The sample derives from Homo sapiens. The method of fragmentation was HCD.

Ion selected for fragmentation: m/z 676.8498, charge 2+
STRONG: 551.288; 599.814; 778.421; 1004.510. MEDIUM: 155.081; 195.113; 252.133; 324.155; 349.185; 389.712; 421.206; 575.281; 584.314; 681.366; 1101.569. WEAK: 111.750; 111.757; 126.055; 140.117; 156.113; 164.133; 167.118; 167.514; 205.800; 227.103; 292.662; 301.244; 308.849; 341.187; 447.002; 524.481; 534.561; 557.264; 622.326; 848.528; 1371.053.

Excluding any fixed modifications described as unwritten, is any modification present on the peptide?
Modifications to report: none.

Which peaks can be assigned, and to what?
778.421 = y7, 551.288 = y10^2+, 1004.510 = y9, 599.814 = y11^2+, 1101.569 = y10, 389.712 = y7^2+, 421.206 = PPPE internal, 155.081 = b2, 324.155 = PPE internal, 349.185 = b4, 575.281 = b6, 584.314 = y5, 681.366 = y6, 195.113 = PP internal, 252.133 = b3, 341.187 = y6^2+, 227.103 = PE internal, 167.118 = PP-CO internal

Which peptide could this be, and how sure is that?
PGPPPEPPPPSQR (confident)

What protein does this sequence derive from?
Zinc finger protein 219 (ZNF219, Q9P2Y4), residues 558 to 570.

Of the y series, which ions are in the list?
y5, y6, y7, y9, y10 and y11.

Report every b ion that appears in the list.
b2, b3, b4 and b6.

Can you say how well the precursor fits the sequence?
The theoretical m/z is 676.8515, which gives an error of -2.5 ppm.